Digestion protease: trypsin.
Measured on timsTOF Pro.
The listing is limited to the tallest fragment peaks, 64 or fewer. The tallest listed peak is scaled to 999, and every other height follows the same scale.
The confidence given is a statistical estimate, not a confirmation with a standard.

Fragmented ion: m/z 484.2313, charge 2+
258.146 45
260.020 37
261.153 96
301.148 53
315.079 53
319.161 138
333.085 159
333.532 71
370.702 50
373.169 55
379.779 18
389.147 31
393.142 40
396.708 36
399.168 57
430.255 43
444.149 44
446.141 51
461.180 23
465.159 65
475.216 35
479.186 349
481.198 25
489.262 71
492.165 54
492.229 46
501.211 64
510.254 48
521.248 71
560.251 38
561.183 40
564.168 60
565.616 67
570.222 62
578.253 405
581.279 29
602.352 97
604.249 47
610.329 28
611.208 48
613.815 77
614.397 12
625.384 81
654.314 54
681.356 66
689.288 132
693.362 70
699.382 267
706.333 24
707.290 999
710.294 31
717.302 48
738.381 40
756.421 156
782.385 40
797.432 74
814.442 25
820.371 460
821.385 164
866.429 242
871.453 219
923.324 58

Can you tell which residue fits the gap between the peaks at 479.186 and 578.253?
With a residue mass of 99.068, valine (V) matches the gap of 99.067.

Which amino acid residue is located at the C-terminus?
Lysine, symbol K.

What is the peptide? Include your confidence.
FLEVC[+57.0215]GDK
Assignment confidence: 99%

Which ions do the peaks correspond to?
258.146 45 ?
260.020 37 ?
261.153 96 b2
301.148 53 y3-18
315.079 53 ?
319.161 138 y3
333.085 159 internal C[+57.0215]GD
333.532 71 ?
370.702 50 ?
373.169 55 ?
379.779 18 ?
389.147 31 internal EVC[+57.0215]
393.142 40 ?
396.708 36 ?
399.168 57 ?
430.255 43 ?
444.149 44 ?
446.141 51 ?
461.180 23 y4-18
465.159 65 ?
475.216 35 prec-18^2+
479.186 349 y4
481.198 25 ?
489.262 71 b4
492.165 54 ?
492.229 46 ?
501.211 64 ?
510.254 48 ?
521.248 71 ?
560.251 38 y5-18
561.183 40 ?
564.168 60 ?
565.616 67 ?
570.222 62 ?
578.253 405 y5
581.279 29 ?
602.352 97 ?
604.249 47 ?
610.329 28 ?
611.208 48 ?
613.815 77 ?
614.397 12 ?
625.384 81 ?
654.314 54 ?
681.356 66 ?
689.288 132 y6-18
693.362 70 ?
699.382 267 ?
706.333 24 b6
707.290 999 y6
710.294 31 ?
717.302 48 ?
738.381 40 ?
756.421 156 ?
782.385 40 ?
797.432 74 ?
814.442 25 ?
820.371 460 y7
821.385 164 ?
866.429 242 ?
871.453 219 ?
923.324 58 ?

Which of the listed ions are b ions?
b2, b4 and b6.

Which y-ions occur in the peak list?
y3, y4, y5, y6 and y7.

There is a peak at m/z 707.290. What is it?
Identity of m/z 707.290: y6 - the last 6 residues (EVCGDK), charge 1+.

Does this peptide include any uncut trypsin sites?
Zero.